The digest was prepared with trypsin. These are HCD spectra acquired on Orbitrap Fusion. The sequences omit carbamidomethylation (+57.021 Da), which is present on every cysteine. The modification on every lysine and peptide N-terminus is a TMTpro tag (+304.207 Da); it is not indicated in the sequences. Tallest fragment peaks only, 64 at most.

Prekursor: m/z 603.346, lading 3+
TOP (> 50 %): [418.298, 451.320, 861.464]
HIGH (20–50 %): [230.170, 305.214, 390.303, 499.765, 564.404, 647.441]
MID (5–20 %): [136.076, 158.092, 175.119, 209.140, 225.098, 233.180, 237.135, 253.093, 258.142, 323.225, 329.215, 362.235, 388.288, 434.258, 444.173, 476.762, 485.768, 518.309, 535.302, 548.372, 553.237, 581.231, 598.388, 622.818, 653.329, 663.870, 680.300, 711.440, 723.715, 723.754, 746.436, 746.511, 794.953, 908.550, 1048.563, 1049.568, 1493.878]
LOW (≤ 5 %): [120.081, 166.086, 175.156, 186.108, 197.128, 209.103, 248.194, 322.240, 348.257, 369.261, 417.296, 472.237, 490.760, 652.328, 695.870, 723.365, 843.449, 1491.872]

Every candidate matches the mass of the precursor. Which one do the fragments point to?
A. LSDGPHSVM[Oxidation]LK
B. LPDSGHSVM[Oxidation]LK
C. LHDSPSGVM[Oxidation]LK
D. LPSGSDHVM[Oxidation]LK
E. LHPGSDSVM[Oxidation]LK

Answer D: LPSGSDHVM[Oxidation]LK. b and y ions matched in the spectrum: 7 for A, 7 for B, 7 for C, 9 for D and 7 for E.

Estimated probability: 99%
Fragment ions: {"y1": 451.320, "y2": 564.404, "y3": 711.440, "y10++": 695.870, "b1": 418.298, "b5": 746.436, "b6": 861.464, "b7++": 499.765, "b9++": 622.818, "y3-CH4SO": 647.441, "y4-CH4SO": 746.511, "y10-CH4SO++": 663.870, "b6-H2O": 843.449, "b7-H2O++": 490.760, "a1": 390.303, "int(HV-CO)": 209.140, "int(DH-CO)": 225.098, "int(HV)": 237.135, "int(DH)": 253.093, "int(PSGSD)": 444.173, "int(PSGSDH)": 581.231, "whole tag": 305.214}